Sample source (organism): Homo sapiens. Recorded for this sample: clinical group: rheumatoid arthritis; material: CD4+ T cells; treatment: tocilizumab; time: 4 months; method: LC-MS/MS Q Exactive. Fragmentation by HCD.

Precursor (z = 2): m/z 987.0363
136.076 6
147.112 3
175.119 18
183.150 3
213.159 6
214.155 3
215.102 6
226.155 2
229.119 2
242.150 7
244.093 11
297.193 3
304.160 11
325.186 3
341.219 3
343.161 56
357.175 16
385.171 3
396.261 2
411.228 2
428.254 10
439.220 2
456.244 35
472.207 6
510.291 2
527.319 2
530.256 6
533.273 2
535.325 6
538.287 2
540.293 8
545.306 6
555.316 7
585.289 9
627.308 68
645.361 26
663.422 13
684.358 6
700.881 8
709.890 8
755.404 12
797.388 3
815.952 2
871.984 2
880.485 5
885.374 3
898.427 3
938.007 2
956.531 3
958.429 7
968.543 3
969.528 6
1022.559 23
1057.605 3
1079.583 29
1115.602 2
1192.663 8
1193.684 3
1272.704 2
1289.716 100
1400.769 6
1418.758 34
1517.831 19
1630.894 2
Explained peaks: 175.119 = y1 +R; 304.160 = y2 +E; 530.256 = y4 +PE; 627.308 = y5 +P; 755.404 = y6 +K; 1022.559 = y9 +PGL; 1079.583 = y10 +G; 540.293 = y10²⁺; 1192.663 = y11 +L; 1289.716 = y12 +P; 645.361 = y12²⁺; 1418.758 = y13 +E; 709.890 = y13²⁺; 1517.831 = y14 +V; 1630.894 = y15 +L; 815.952 = y15²⁺; 215.102 = b2 +VD; 343.161 = b3 +Q; 456.244 = b4 +L; 555.316 = b5 +V; 684.358 = b6 +E; 1272.704 = y12-NH3; 700.881 = y13-H2O²⁺; 439.220 = b4-NH3; 538.287 = b5-NH3; 527.319 = a5; 213.159 = internal LV; 214.155 = internal QL-CO; 226.155 = internal KP; 229.119 = internal VE; 242.150 = internal QL; 244.093 = internal DQ; 325.186 = internal LGPG; 341.219 = internal QLV; 357.175 = internal DQL; 396.261 = internal PGLK; 535.325 = internal PLGPGL
Putative peptide: VDQLVEPLGPGLKPPEER [99%]
Formula: C88H145N23O28
Calculated monoisotopic mass: 1972.0629 Da
Mass error: -2.5 ppm
Share of listed intensity explained: 83%
Protein: Trifunctional enzyme subunit alpha, mitochondrial (HADHA, P40939)
Position in protein: 218-235
Organism: Homo sapiens
Neutral mass: 1972.058 Da